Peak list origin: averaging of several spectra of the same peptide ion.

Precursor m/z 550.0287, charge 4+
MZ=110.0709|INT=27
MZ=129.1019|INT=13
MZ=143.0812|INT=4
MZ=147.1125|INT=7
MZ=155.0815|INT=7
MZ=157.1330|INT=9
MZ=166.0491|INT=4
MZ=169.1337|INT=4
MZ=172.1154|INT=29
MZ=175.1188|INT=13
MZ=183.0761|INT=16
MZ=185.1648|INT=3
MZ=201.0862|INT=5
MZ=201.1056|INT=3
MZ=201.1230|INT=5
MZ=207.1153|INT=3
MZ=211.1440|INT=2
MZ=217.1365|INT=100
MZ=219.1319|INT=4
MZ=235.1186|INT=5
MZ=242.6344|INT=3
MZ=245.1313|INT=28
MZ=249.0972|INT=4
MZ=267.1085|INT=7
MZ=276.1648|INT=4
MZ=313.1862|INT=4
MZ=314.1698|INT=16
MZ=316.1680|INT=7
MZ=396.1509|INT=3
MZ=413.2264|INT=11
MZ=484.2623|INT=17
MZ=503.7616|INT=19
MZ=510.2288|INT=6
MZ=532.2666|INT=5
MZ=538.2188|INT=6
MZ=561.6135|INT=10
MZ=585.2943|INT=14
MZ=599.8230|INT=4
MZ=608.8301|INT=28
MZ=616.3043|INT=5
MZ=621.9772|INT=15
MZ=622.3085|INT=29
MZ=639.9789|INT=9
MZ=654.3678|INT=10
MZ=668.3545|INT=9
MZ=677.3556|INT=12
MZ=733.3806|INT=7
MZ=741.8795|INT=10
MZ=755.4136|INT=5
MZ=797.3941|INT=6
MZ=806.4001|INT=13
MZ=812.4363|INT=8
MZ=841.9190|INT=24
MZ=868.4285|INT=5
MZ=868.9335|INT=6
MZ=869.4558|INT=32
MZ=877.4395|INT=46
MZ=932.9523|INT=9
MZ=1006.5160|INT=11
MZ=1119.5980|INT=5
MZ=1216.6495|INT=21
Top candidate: MLAQAAEEHPLHGGTGIAHTR
Confidence: 99%
Not ruled out: none
Modifications: none
Chemical formula: C93H149N31O29S
Intensity explained: 76%
Peak labels: {"110.0709": "imm H", "143.0812": "internal AA", "175.1188": "y1", "183.0761": "internal AE-H2O", "201.0862": "internal AE", "207.1153": "y3++", "211.1440": "internal PL", "217.1365": "a2", "235.1186": "internal HP", "242.6344": "y4++", "245.1313": "b2", "249.0972": "internal EH-H2O", "267.1085": "internal EH", "276.1648": "y2", "313.1862": "internal LAQ", "316.1680": "b3", "396.1509": "internal EEH", "413.2264": "y3", "484.2623": "y4", "503.7616": "y10++", "561.6135": "y16+++", "585.2943": "y17+++", "599.8230": "y12-H2O++", "608.8301": "y12++", "654.3678": "y6", "668.3545": "y13-H2O++", "677.3556": "y13++", "741.8795": "y14++", "755.4136": "y7", "797.3941": "y15-H2O++", "806.4001": "y15++", "812.4363": "y8", "841.9190": "y16++", "868.4285": "y17-H2O++", "868.9335": "y17-H2O++ M+1", "869.4558": "y9", "877.4395": "y17++", "932.9523": "y18-NH3++", "1006.5160": "y10", "1119.5980": "y11", "1216.6495": "y12"}

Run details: Organism of origin: Escherichia coli. Fragmentation technique: HCD.